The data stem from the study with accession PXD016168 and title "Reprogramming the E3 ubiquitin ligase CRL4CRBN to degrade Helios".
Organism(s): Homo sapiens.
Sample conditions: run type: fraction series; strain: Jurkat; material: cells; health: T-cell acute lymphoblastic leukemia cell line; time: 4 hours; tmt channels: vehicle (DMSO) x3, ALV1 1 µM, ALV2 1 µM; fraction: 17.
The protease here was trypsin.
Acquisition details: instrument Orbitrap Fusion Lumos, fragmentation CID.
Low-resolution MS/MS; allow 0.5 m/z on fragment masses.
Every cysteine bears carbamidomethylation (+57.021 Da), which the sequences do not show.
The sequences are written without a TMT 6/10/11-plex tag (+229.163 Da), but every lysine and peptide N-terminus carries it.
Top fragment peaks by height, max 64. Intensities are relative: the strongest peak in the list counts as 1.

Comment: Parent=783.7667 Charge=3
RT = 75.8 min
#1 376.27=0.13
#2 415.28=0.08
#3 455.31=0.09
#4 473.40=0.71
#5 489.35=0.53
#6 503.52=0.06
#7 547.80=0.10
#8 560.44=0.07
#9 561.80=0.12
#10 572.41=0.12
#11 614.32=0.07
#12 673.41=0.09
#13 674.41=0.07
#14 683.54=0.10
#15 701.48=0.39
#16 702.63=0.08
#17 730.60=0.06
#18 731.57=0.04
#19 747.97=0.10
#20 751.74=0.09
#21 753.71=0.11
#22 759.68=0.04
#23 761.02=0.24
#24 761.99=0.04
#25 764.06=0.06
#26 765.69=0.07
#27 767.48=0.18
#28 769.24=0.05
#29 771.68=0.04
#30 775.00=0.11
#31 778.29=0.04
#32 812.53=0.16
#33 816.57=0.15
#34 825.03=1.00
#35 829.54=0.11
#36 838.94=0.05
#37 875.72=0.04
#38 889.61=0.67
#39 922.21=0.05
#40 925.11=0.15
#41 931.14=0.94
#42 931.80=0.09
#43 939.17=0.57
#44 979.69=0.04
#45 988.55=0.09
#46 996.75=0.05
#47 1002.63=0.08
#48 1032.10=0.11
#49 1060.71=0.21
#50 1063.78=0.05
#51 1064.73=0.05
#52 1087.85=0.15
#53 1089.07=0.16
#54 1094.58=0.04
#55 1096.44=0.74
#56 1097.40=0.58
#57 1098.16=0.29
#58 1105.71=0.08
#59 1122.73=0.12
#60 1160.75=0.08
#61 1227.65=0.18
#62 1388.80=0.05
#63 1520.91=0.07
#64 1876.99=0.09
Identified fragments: 376.27: y1, 415.28: b6++, 473.40: y2, 489.35: b3, 560.44: b4, 561.80: b9++, 572.41: y3, 614.32: y9++, 673.41: b5, 683.54: y4-H2O, 701.48: y4, 702.63: y4 13C, 761.02: y12++, 767.48: b13++, 812.53: b6-NH3, 816.57: y5, 825.03: b14++, 829.54: b6, 838.94: y13++, 889.61: b15++, 922.21: y15-H2O++, 931.14: y15++, 939.17: b16++, 979.69: y16-H2O++, 988.55: y16++, 1002.63: y7, 1032.10: y17++, 1105.71: b9-NH3, 1122.73: b9, 1227.65: y9, 1520.91: y12, 1876.99: b16
Candidate: GSDALRPPVPQGEDEVPK (prob. 99%)
Mods: only the fixed ones
Chemical formula: C97[13C]8H171N25[15N]2O33
Monoisotopic mass: 2348.2742 Da
Matched intensity: 66%
Protein: EH domain-binding protein 1-like protein 1 (EHBP1L1, Q8N3D4)
Taxon: Homo sapiens
Observed mass: 2348.278 Da
Order not fixed by the main ion series: P7-V9, P10-Q11, G12-E13